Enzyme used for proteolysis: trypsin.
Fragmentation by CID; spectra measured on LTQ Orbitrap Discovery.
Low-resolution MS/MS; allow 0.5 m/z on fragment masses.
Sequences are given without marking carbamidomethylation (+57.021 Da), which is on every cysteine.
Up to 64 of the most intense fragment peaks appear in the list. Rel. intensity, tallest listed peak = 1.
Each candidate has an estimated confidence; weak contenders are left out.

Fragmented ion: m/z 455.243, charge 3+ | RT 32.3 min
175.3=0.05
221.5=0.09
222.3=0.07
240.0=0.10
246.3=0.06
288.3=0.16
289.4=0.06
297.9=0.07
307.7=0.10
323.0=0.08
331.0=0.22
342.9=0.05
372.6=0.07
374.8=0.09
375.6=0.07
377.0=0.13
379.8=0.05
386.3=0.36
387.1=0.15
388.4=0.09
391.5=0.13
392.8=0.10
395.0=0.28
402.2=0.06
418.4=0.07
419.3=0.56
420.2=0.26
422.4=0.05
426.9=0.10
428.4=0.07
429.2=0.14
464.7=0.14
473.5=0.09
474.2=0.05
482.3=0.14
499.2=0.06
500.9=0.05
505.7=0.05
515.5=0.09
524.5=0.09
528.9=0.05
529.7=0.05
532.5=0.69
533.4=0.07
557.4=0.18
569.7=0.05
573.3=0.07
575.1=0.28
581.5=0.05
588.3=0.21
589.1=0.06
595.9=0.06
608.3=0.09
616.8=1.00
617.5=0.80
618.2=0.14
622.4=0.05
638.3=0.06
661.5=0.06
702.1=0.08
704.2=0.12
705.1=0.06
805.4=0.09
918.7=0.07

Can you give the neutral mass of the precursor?
A neutral mass of 1362.707 Da follows from (m/z − 1.00728) × 3.

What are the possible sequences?
MGKEEEKLMIR
Confidence: 0.99

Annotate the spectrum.
175.3 y1 | 288.3 y2 | 419.3 y3 | 532.5 y4 | 331.0 y5++ | 918.7 y7 | 524.5 y8++ | 588.3 y9++ | 392.8 y9+++ | 616.8 y10++ | 575.1 b5 | 704.2 b6 | 473.5 b8++ | 386.3 y6-H2O++ | 429.2 b4-NH3 | 557.4 b5-H2O | 515.5 y8-H2O++ or y4-NH3 | 533.4 y4 isotope | 705.1 b6 isotope

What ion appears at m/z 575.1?
m/z 575.1 is labelled b5, which refers to the first 5 residues (MGKEE), charge 1+.

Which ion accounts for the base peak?
Ion y10++ is the peak at m/z 616.8: the last 10 residues (GKEEEKLMIR), charge 2+.

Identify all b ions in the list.
b5, b6 and b8.

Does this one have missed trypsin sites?
2 skipped, after K3 and K7.